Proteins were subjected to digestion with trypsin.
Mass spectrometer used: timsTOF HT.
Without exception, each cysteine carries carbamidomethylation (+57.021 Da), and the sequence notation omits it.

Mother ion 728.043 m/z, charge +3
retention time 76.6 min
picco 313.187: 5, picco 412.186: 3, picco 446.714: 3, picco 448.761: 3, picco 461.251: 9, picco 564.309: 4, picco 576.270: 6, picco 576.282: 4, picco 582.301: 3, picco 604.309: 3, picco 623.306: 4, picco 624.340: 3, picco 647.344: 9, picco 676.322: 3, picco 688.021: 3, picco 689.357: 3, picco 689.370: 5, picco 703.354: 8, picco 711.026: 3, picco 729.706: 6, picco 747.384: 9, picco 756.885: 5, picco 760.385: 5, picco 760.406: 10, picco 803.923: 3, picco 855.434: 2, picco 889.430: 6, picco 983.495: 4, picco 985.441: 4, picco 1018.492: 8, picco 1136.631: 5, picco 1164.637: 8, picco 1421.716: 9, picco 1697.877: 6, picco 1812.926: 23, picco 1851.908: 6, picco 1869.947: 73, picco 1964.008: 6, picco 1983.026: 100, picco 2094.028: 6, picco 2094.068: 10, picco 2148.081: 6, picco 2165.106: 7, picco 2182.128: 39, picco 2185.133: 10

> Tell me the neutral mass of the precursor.
2181.107 Da, where the mass equals 3 times (m/z − 1.00728).

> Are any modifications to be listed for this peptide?
Yes, the peptide is modified: deamidation on N5.

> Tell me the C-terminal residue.
K (lysine).

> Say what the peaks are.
{"y3 +WQK": 461.251, "y4 +D": 576.282, "y5 +L": 689.357, "y6 +A": 760.406, "y7 +E": 889.430, "y8 +E": 1018.492, "y10++ +NL": 623.306, "y13++ +PVA": 756.885, "y15 +GK": 1697.877, "y16 +N(+0.98)": 1812.926, "y17 +G": 1869.947, "y18 +L": 1983.026, "b3 +AQL": 313.187, "b12": 1164.637, "b13++ +E": 647.344, "b15++ +EA": 747.384, "b16++ +L": 803.923, "y17-H2O": 1851.908, "y18-NH3++": 983.495, "y19-NH3": 2094.068, "b14-NH3++": 703.354, "prec": 2182.128, "internal-PVANLE": 624.340}

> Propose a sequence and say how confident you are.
{"AQLGN(+0.98)GKPVANLEEALDWQK": "probable"}

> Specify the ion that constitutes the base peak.
It is y18 at m/z 1983.026: the last 18 residues (LGNGKPVANLEEALDWQK), charge 1+.

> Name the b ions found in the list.
b3, b12, b13, b15 and b16.

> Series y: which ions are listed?
y3, y4, y5, y6, y7, y8, y10, y13, y15, y16, y17 and y18.

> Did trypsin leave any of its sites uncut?
No, none.